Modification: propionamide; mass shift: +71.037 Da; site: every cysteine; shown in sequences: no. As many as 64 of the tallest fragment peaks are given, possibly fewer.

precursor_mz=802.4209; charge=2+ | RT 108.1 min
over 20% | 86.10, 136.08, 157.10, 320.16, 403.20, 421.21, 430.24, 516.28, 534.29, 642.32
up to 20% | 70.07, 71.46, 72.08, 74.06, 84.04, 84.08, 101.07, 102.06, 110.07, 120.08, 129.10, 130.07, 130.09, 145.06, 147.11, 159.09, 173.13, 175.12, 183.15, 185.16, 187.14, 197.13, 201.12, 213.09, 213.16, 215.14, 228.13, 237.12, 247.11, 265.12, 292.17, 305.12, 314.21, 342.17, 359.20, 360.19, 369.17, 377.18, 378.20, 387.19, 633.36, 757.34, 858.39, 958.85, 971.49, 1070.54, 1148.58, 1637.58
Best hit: [+43.0058]-LYTLVLTDPDAPSR, strong
Molecular formula: C71H114N18O24
Error: +1.2 ppm
Intensity explained: 90%
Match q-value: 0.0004
Source protein: Phosphatidylethanolamine-binding protein 1 (PEBP1, P30086)
Precursor neutral mass: 1602.827 Da
Stretches of unproven order: L6-T7, P9-D10, P12-S13
Fragment annotation: 175.12 -> y1, 359.20 -> y3, 430.24 -> y4, 642.32 -> y6, 757.34 -> y7, 971.49 -> y9, 1070.54 -> y10, 157.10 -> b1, 320.16 -> b2, 421.21 -> b3, 534.29 -> b4, 633.36 -> b5, 342.17 -> y3-NH3, 403.20 -> b3-H2O, 516.28 -> b4-H2O, 129.10 -> a1, 292.17 -> a2, 185.16 -> int LV-CO, 187.14 -> int TL-CO, 197.13 -> int TL-H2O, 213.09 -> int DP, 213.16 -> int LV, 215.14 -> int TL, 237.12 -> int YT-CO, 247.11 -> int YT-H2O, 265.12 -> int YT, 314.21 -> int TLV, 360.19 -> int YTL-H2O, 378.20 -> int YTL, 70.07 -> imm. P, 72.08 -> imm. V, 74.06 -> imm. T, 86.10 -> imm. L/I, 136.08 -> imm. Y

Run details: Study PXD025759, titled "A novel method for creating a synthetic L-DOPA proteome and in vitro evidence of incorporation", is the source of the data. Source species: Homo sapiens. Sample conditions: strain: SH-SY5Y; material: cell lysate tryptic digest (pooled, untreated cells); treatment: tyrosinase conversion; dose: tyrosinase:peptide 1:1. Proteins were proteolysed with trypsin. MS instrument: Q Exactive.